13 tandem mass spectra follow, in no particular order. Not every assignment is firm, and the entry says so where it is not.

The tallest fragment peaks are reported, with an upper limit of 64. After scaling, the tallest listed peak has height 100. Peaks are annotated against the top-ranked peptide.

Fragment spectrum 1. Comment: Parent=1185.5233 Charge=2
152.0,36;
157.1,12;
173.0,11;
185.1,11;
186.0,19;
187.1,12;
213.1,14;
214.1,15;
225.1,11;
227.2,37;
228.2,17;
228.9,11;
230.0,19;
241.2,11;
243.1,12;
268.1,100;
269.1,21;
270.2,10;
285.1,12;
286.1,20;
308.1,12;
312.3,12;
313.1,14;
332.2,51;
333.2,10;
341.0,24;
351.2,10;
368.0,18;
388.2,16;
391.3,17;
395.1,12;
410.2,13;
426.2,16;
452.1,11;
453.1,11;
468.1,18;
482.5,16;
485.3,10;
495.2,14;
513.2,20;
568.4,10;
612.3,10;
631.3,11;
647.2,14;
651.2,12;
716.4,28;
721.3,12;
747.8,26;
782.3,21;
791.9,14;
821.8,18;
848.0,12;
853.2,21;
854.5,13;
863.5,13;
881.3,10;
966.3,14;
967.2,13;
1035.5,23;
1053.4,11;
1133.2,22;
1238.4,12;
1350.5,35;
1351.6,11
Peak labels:
y1-H2O: 157.1
b2: 173.0
b3-H2O: 268.1
b3: 286.1
y3: 391.3
a5: 485.3
b5-H2O: 495.2
b5: 513.2
b6: 612.3
y6: 647.2
y7-H3PO4: 716.4
y8-H3PO4: 853.2
y9-H3PO4: 966.3
y10-H3PO4: 1053.4
Best hit: ATLLNVPDLS(ph)DSIHS(ph)ANASER (0.50); alternatively ATLLNVPDLSDS(ph)IHS(ph)ANASER (0.35); alternatively ATLLNVPDLS(ph)DSIHSANAS(ph)ER (0.05); alternatively ATLLNVPDLSDS(ph)IHSANAS(ph)ER (0.05)
Localization is not certain.
Protein's organism: Mus musculus

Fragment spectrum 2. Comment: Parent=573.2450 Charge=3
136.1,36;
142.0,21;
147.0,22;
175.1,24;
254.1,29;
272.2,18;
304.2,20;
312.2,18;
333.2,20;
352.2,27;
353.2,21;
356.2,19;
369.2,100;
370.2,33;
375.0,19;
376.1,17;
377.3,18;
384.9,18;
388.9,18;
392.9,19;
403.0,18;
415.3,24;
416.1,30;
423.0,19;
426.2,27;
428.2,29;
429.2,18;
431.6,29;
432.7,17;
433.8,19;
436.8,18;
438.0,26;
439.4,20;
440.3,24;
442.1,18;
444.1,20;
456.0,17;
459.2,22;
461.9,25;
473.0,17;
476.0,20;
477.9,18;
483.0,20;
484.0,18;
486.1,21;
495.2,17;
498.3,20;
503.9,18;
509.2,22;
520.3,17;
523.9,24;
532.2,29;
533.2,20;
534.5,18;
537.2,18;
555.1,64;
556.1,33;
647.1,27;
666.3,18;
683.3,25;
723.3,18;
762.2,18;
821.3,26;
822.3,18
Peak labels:
Imm-Y: 136.1
y1: 175.1
y2-H2O: 254.1
y2: 272.2
y3-NH3: 352.2
b7-H3PO4 2+: 356.2
y3: 369.2
y3 M+1: 370.2
b4: 426.2
b5-H2O: 509.2
y4: 532.2
b13-H3PO4 2+: 723.3
y6: 762.2
Best hit: ARPTTDS(ph)FDDYPPR (0.55); alternatively ARPTT(ph)DSFDDYPPR (0.30); alternatively ARPT(ph)TDSFDDYPPR (0.10)
Localization is not certain.
Protein's organism: Mus musculus

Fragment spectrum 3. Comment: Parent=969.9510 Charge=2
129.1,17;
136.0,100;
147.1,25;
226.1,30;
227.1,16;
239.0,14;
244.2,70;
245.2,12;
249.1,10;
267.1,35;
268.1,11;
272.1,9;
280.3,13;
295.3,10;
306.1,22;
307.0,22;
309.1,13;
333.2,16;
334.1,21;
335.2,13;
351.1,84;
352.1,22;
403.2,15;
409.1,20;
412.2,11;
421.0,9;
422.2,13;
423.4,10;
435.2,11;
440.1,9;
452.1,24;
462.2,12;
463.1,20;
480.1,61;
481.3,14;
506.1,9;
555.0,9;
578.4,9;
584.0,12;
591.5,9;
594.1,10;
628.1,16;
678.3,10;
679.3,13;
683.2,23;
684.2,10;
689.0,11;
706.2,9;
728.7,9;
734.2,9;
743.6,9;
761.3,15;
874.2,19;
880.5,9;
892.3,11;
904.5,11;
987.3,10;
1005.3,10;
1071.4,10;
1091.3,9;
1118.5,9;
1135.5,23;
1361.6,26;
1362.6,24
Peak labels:
y1-H2O: 129.1
y1: 147.1
y2-H2O: 226.1
y2: 244.2
b3-H2O: 333.2
b3-NH3: 334.1
b3: 351.1
b3 M+1: 352.1
y4-H2O: 440.1
b4-H2O: 462.2
b4-NH3: 463.1
b4: 480.1
b4 M+1: 481.3
a6: 678.3
y7: 683.2
y7 M+1: 684.2
b6: 706.2
b8: 874.2
y10-H3PO4: 880.5
b11-H2O: 1071.4
y12-H2O: 1118.5
y13-H3PO4: 1135.5
y15-H3PO4: 1361.6
Best hit: VNHEPEPASGAS(ph)PGATIPK (0.90); alternatively VNHEPEPAS(ph)GASPGATIPK (0.10)
Localization is not certain.
Formula: C80H128N23O31P | Calculated mass: 1937.8884 Da | Bonds covered: 7 of 18 | Protein's organism: Mus musculus

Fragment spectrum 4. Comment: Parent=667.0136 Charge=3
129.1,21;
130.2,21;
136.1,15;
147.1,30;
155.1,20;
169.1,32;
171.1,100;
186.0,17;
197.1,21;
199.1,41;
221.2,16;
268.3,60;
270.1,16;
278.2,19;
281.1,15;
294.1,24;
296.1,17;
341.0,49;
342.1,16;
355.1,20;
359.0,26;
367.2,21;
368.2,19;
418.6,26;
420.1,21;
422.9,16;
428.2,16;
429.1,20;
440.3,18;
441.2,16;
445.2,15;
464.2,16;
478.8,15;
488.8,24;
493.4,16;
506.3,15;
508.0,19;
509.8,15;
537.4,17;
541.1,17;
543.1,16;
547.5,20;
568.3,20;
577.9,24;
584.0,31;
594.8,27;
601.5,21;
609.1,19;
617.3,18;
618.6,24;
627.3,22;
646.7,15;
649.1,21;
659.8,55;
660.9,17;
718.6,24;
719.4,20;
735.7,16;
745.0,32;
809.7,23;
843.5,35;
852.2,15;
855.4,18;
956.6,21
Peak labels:
y1-NH3: 130.2
y1: 147.1
a2: 171.1
b2: 199.1
a3: 268.3
b3-H2O: 278.2
b3: 296.1
y9 2+: 478.8
y11 2+: 584.0
y6: 617.3
y8: 855.4
y9: 956.6
Best hit: TPPVAVTS(ph)PITHTAQSALK (0.70); alternatively TPPVAVT(ph)SPITHTAQSALK (0.25)
Localization is not certain.
Protein's organism: Mus musculus

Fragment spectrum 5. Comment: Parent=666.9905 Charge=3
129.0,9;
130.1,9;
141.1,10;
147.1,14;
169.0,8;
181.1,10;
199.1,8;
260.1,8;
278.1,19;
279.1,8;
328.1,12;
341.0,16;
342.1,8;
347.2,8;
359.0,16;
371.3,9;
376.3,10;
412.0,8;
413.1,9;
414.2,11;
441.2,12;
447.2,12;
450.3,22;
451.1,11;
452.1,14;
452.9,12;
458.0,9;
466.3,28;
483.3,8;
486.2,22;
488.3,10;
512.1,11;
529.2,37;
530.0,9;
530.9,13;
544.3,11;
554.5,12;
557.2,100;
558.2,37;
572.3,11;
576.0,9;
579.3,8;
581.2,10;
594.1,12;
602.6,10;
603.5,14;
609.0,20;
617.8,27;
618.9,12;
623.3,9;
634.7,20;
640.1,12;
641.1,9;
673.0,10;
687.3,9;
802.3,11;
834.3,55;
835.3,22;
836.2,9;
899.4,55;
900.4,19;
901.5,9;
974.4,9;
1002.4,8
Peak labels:
a1 or y1-H2O: 129.0
y1-NH3: 130.1
y1: 147.1
b3-H2O 2+: 199.1
y2: 260.1
b7 2+: 376.3
y8 2+: 450.3
b9-H3PO4 2+: 466.3
b4: 486.2
a5: 529.2
b5: 557.2
b5 M+1: 558.2
y5: 572.3
y11-H3PO4 2+: 576.0
prec-H3PO4 3+: 634.7
y13-H3PO4 2+ or y12 2+: 673.0
y6: 687.3
y7: 802.3
b8-H3PO4: 834.3
b8-H3PO4 M+1: 835.3
y8: 899.4
y8 M+1: 900.4
b10-H3PO4: 1002.4
Best hit: REEAAPPT(ph)PAPDDLAQLK (0.99)
Formula: C83H136N23O32P | Calculated mass: 1997.9459 Da | Bonds covered: 9 of 17 | Protein's organism: Mus musculus

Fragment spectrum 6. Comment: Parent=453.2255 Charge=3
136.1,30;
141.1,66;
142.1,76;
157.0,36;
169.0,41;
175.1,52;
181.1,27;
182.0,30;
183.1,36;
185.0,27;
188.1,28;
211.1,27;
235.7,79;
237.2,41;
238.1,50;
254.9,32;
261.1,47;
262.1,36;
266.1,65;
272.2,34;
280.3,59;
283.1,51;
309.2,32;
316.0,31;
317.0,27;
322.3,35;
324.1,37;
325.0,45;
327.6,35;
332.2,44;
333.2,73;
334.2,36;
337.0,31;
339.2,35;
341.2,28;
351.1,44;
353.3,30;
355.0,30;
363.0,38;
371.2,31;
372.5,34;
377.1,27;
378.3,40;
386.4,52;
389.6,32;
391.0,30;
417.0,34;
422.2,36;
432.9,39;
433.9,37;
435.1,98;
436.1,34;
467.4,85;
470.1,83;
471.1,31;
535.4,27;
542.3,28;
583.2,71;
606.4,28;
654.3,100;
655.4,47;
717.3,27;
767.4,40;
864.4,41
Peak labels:
a2: 141.1
y1-H2O: 157.0
b2: 169.0
y1: 175.1
y2: 262.1
y6 2+: 327.6
y3: 333.2
y8 2+: 432.9
y4: 470.1
y4 M+1: 471.1
y5: 583.2
b7-H3PO4: 606.4
y6: 654.3
y6 M+1: 655.4
y7: 767.4
y8: 864.4
Best hit: APSAS(ph)PLAIHASR (0.70); alternatively APS(ph)ASPLAIHASR (0.30)
Localization is not certain.
Protein's organism: Mus musculus

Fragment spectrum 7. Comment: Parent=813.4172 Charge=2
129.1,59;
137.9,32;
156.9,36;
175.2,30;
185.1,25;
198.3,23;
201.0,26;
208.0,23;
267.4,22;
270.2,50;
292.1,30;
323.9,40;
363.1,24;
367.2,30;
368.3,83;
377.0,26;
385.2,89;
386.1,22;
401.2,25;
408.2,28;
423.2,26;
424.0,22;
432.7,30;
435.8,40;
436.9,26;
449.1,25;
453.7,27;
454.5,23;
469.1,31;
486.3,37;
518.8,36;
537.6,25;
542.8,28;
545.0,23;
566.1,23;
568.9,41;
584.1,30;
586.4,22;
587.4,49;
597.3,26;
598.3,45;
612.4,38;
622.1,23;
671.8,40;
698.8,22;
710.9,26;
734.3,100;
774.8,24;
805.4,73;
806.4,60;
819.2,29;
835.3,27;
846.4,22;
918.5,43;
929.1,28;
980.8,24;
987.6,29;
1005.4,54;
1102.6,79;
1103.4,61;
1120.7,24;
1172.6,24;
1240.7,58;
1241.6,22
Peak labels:
a2: 129.1
b2: 156.9
y1: 175.2
b3: 270.2
y3-H2O: 367.2
y3: 385.2
y3 M+1: 386.1
y4: 486.3
y11-H3PO4 2+: 586.4
y5: 587.4
y6: 734.3
y7: 805.4
y8: 918.5
y9-H2O: 987.6
y9: 1005.4
y10: 1102.6
b13-H3PO4: 1240.7
Best hit: GVLSS(ph)PSLAFTTPIR (0.85); alternatively GVLS(ph)SPSLAFTTPIR (0.10)
Localization is not certain.
Formula: C70H117N18O24P | Calculated mass: 1624.8226 Da | Bonds covered: 11 of 14 | Protein's organism: Mus musculus

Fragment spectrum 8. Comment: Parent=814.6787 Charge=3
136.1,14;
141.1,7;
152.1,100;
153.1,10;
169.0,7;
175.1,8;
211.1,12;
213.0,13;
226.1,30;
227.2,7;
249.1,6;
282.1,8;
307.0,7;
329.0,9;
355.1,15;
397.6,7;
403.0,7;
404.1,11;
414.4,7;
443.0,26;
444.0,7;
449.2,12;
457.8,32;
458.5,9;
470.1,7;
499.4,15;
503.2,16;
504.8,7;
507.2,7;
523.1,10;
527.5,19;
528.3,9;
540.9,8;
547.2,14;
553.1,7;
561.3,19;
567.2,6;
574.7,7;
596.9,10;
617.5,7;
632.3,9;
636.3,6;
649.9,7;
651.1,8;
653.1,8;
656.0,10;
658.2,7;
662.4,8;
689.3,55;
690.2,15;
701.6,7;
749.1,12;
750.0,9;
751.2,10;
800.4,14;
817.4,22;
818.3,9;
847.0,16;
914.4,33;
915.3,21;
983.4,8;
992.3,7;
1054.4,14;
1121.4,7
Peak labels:
y1: 175.1
b2: 211.1
b3: 282.1
y3: 404.1
y8 2+: 457.8
y9-H3PO4 2+: 499.4
y4: 503.2
b5: 507.2
b11-H3PO4 2+: 561.3
b12-H3PO4 2+: 596.9
y5: 632.3
b6: 636.3
y6: 689.3
y6 M+1: 690.2
b7 or y13-H2O 2+: 751.2
y7-NH3: 800.4
y7: 817.4
y7 M+1: 818.3
y8: 914.4
y8 M+1: 915.3
y18-H3PO4 2+: 983.4
y10-H3PO4: 1054.4
b11-H3PO4: 1121.4
Best hit: LPAPQEDTAS(ph)EAGT(ph)PQGEVQTR (0.65); alternatively LPAPQEDT(ph)ASEAGT(ph)PQGEVQTR (0.30)
Localization is not certain.
Protein's organism: Mus musculus

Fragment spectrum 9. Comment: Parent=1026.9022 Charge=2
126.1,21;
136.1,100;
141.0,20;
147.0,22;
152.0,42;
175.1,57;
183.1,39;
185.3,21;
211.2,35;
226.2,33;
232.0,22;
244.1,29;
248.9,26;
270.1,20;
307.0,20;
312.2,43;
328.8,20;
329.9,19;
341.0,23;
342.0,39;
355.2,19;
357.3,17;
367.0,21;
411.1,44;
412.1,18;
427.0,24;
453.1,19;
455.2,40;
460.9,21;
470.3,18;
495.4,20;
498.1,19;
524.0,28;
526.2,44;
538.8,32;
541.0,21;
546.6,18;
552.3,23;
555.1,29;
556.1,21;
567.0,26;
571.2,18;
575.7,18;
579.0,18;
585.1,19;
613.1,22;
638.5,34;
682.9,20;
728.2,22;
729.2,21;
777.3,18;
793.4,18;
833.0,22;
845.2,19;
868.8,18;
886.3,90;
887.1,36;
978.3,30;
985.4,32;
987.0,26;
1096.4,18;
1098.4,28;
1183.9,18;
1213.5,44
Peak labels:
a2: 147.0
y1: 175.1
b3-H3PO4: 244.1
y2: 312.2
b3: 342.0
y3: 411.1
y4: 526.2
y6: 728.2
y8: 886.3
y8 M+1: 887.1
prec-H3PO4 2+: 978.3
y9: 985.4
y10: 1098.4
y11: 1213.5
Best hit: SSS(ph)MS(ph)SIDLVSASDDVHR (0.20); alternatively SSS(ph)MSS(ph)IDLVSASDDVHR (0.15); alternatively S(ph)SSMS(ph)SIDLVSASDDVHR (0.15); alternatively SS(ph)SMS(ph)SIDLVSASDDVHR (0.15)
Localization is not certain.

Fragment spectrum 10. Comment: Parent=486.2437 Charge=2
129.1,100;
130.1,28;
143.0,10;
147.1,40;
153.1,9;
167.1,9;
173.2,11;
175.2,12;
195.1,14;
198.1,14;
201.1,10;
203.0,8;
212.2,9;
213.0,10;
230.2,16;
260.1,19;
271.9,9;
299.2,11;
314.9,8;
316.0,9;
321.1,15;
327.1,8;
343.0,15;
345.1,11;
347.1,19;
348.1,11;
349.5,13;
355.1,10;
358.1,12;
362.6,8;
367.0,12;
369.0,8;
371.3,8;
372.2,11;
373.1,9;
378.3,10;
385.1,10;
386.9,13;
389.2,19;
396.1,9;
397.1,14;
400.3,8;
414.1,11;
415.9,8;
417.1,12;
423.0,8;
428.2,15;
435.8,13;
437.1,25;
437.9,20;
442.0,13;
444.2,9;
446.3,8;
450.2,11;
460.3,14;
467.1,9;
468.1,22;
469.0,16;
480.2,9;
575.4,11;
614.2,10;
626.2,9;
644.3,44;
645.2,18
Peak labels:
y1-H2O: 129.1
y1: 147.1
b2-H2O: 212.2
b2-NH3: 213.0
b2: 230.2
y2: 260.1
b3-H3PO4: 299.2
y3: 347.1
y6-H2O 2+: 362.6
a3: 369.0
b3: 397.1
b4-H3PO4: 414.1
y4: 460.3
b6-H3PO4: 614.2
y6-H3PO4: 644.3
y6-H3PO4 M+1: 645.2
Best hit: TKS(ph)DLSLK (0.98)
Formula: C38H71N10O17P | Calculated mass: 970.4736 Da | Bonds covered: 6 of 7 | Protein's organism: Mus musculus

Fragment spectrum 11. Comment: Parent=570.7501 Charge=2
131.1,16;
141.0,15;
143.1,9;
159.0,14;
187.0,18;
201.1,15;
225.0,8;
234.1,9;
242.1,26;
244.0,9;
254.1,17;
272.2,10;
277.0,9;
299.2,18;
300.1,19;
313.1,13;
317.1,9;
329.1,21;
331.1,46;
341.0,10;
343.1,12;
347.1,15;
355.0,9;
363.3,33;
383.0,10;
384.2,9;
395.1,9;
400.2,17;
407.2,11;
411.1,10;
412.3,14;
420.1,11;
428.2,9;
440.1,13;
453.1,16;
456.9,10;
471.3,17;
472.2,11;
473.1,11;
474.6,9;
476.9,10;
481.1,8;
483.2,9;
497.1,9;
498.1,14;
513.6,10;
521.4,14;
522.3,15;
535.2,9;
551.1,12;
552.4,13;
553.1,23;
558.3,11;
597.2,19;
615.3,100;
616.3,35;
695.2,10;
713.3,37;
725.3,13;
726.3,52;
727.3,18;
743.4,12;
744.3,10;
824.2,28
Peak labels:
a2: 159.0
b2: 187.0
y2: 234.1
a3: 272.2
b3: 300.1
y3: 331.1
y4-H3PO4 or a4: 400.2
b4-NH3: 411.1
b4: 428.2
y5-H3PO4: 471.3
y4: 498.1
y6-H3PO4: 558.3
y7-H3PO4: 615.3
y7-H3PO4 M+1: 616.3
y7: 713.3
y8-H3PO4: 743.4
Best hit: ADLQGSAS(ph)PSK (0.95)
Formula: C43H74N13O21P | Calculated mass: 1139.4860 Da | Bonds covered: 6 of 10 | Protein's organism: Mus musculus

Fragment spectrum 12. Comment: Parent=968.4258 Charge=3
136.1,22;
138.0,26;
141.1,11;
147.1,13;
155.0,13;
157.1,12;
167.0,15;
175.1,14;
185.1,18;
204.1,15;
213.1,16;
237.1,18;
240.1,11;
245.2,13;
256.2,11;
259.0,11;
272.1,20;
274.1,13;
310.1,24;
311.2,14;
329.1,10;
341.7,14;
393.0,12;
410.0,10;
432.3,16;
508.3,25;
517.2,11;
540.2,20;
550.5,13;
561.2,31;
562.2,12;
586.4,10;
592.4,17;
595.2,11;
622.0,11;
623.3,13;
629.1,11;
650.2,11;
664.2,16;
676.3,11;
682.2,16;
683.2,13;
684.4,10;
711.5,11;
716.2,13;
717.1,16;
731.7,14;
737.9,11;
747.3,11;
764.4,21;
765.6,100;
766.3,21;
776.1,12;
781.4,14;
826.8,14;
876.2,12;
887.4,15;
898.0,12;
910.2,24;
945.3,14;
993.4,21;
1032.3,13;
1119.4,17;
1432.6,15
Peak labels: none
Best hit: no confident match

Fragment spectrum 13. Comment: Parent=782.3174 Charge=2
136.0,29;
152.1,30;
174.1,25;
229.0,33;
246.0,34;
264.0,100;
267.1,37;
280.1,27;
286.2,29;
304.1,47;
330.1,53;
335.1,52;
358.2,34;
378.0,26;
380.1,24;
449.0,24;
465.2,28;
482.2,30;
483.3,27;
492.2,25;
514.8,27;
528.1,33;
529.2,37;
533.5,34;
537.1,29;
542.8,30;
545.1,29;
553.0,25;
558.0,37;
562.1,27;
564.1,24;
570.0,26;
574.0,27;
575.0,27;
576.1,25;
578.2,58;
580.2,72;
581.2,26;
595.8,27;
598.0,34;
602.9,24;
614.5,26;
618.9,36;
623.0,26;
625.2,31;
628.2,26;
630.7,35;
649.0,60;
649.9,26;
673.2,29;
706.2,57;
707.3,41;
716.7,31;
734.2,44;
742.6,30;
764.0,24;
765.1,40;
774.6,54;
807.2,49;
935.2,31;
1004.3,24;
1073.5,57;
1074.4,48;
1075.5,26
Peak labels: none
Best hit: unassigned

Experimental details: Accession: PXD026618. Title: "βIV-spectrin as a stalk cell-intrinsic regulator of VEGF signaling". Organism(s): Mus musculus. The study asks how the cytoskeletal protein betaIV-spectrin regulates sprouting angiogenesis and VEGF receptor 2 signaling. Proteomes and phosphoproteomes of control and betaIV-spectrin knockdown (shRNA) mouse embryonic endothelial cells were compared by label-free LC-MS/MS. Source instrument: Orbitrap Fusion Lumos. Fragments were measured at unit resolution, so match them within 0.5 m/z.